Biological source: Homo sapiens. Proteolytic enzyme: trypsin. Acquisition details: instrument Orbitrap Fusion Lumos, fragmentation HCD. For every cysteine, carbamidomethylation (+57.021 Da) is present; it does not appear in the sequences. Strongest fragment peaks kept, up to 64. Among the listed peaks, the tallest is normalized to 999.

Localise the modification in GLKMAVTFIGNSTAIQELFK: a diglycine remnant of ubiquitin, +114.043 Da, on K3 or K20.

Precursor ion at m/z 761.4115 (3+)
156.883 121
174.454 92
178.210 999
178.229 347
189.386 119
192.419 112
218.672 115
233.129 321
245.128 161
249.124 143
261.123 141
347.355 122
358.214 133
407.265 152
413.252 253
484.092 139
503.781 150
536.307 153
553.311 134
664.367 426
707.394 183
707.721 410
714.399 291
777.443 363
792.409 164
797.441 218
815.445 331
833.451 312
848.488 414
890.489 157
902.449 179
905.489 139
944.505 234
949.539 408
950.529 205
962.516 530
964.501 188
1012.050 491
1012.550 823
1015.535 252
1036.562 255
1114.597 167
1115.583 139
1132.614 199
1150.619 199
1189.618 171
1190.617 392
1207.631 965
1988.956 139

The answer is K3, corresponding to GLK(gg)MAVTFIGNSTAIQELFK. The ion evidence from y5 at 664.367, y7 at 848.488 and y11 at 1207.631 matches a modified K3 and not a modification on K20.

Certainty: 99%
Annotation: int TF = 249.12, y3 = 407.27, b3 = 413.25, y4 = 536.31, y5 = 664.37, b6 = 714.40, y6 = 777.44, b7-H2O = 797.44, b7 = 815.45, y7 = 848.49, b8-H2O = 944.51, y8 = 949.54, b8 = 962.52, y9 = 1036.56, b10-H2O = 1114.60, b10-NH3 = 1115.58, b10 = 1132.61, y10 = 1150.62, y11-H2O = 1189.62, y11-NH3 = 1190.62, y11 = 1207.63